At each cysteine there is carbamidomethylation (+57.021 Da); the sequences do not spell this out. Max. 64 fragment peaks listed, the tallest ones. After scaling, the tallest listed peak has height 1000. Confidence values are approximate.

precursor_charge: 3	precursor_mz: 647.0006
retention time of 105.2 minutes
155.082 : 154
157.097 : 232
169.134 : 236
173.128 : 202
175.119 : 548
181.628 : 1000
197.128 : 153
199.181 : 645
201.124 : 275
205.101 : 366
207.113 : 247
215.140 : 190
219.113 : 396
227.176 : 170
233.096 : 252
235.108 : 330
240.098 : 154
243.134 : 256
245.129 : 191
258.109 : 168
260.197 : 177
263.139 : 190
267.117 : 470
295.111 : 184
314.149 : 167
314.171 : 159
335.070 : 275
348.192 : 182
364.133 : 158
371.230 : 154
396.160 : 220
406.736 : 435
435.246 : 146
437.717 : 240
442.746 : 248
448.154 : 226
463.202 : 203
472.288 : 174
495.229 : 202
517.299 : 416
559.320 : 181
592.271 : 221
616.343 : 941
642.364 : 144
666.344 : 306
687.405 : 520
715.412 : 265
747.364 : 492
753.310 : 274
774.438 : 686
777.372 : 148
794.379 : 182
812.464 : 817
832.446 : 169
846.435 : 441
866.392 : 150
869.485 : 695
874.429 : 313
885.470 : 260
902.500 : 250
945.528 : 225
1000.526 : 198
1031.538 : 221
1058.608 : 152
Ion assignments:
y1 +R 175.12
y4 +PLS 472.29
y5 +S 559.32
y6 +G 616.34
y7 +V 715.41
y8 +P 812.46
y8²⁺ 406.74
y9 +G 869.49
y9²⁺ 435.25
y10 +M 1000.53
y13²⁺ +PFS 666.34
b2 +TM 233.10
b3 +Y 396.16
b4 +V 495.23
a2 205.10
int PFSM 463.20
Putative IDs:
1. TMYVLPFSMGPVGSPLSR [99%]
Formula: C88H139N21O24S2 | Error: +2.9 ppm | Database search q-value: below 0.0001 | Order not shown by the fragments: T1-M2, P6-S8, P15-S17
Apparently also in the isolation window: YMSVIAELEQSGLGAELK, charge 3, m/z 646.67; its peaks: y2 260.20, b2 295.11, y5 517.30, y7 687.41, y8 774.44, b7 794.38, y9 902.50, y10 1031.54

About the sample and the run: The sample was sourced from Cricetulus griseus. Recorded for this sample: strain: CHO-K1GS (non-antibody producing); material: cell pellet; medium: CD FortiCHO with 4 mM L-glutamine; treatment: cycloheximide before harvest; dose: 100 µg/ml for 5 min; time: 96 h (exponential phase). Digestion enzyme: trypsin. Data were collected with HCD fragmentation on Orbitrap Eclipse.